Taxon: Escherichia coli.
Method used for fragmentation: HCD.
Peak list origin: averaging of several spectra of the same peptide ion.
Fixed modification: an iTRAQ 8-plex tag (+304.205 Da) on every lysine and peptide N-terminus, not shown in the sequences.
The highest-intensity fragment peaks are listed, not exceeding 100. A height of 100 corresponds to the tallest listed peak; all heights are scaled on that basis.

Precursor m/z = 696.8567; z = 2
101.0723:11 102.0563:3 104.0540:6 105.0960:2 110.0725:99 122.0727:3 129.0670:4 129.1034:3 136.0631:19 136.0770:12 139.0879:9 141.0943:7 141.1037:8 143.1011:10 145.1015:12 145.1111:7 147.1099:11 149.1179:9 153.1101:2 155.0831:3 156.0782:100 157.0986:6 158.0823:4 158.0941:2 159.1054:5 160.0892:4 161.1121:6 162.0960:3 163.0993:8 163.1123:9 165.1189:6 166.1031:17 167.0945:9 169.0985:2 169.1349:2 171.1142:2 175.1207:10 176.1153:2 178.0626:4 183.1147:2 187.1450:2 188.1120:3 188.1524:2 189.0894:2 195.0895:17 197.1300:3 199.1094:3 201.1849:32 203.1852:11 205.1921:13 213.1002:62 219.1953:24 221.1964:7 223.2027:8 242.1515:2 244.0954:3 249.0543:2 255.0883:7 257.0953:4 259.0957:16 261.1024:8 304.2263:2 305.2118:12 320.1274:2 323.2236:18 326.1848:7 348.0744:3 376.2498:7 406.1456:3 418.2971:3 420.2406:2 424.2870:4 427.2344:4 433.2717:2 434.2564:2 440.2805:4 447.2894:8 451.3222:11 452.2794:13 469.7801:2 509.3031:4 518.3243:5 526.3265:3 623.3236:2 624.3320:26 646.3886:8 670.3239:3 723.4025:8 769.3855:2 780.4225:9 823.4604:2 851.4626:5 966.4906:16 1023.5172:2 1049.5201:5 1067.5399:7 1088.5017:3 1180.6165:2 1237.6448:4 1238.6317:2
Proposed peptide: FGDVGADTLGH, 0.99
Mods: only the fixed ones
Formula: C54[13C]7H93N16[15N]O20
Intensity explained: 49%
Order not fixed by the main ion series: none
What each peak is: 156.08: y1 | 213.10: y2 | 326.18: y3 | 427.23: y4 | 670.32: y7 | 769.39: y8 | 452.28: b1 | 509.30: b2 | 624.33: b3 | 723.40: b4 | 780.42: b5 | 851.46: b6 | 966.49: b7 | 1067.54: b8 | 1180.62: b9 | 1237.64: b10 | 195.09: y2-H2O | 1049.52: b8-H2O | 424.29: a1 | 823.46: a6 | 101.07: internal GA-CO | 129.07: internal GA | 129.10: internal VG-CO | 157.10: internal VG | 171.11: internal LG | 244.10: internal GAD | 110.07: imm H | 305.21: whole tag | 1238.63: b10 M+1